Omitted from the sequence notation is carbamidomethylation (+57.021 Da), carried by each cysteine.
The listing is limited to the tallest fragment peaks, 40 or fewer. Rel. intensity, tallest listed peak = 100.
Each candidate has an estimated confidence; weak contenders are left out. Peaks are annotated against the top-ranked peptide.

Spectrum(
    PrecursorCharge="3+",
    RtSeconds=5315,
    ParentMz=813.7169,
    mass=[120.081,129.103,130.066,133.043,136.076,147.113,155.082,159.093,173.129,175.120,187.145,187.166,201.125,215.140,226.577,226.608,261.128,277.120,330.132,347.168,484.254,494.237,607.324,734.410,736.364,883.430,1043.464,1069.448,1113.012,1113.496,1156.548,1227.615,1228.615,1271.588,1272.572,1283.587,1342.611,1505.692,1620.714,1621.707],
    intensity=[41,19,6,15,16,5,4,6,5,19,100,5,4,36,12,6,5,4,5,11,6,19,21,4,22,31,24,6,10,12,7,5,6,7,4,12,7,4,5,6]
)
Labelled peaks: y1+ +R = 175.120, y3+ +GD = 347.168, y4+ +F = 494.237, y5+ +L = 607.324, y6+ +E = 736.364, y7+ +F = 883.430, y8+ +C = 1043.464, y9+ +L = 1156.548, y10+ +D = 1271.588, y11+ +A = 1342.611, y12+ +Y = 1505.692, y13+ +D = 1620.714, y18++ = 1113.012, b2+ +TI = 215.140, b11+ = 1283.587, a2+ = 187.145, internal FE = 277.120, internal VDD = 330.132, immonium F = 120.081, immonium C(cam) = 133.043, immonium Y = 136.076, y13+ isotope = 1621.707
Candidate: TIVDDFKDYADLCFELFGDR
Est. probability: 99%
Other contenders: none close
Modifications: only the fixed ones
Elemental formula: C110H159N25O36S
Calculated mass: 2438.1100 Da
Precursor error: +7.7 ppm
Intensity explained: 78%
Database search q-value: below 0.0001
Observed mass: 2438.129 Da
Stretches of unproven order: T1-I2, V3-K7, G18-D19

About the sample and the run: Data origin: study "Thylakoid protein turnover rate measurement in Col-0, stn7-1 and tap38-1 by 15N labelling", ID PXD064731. Derived from Arabidopsis thaliana. Sample details: strain: Col-0; genotype: wild type; treatment: 15N metabolic labelling. enzyme=trypsin. Acquisition: HCD on Orbitrap Exploris 240.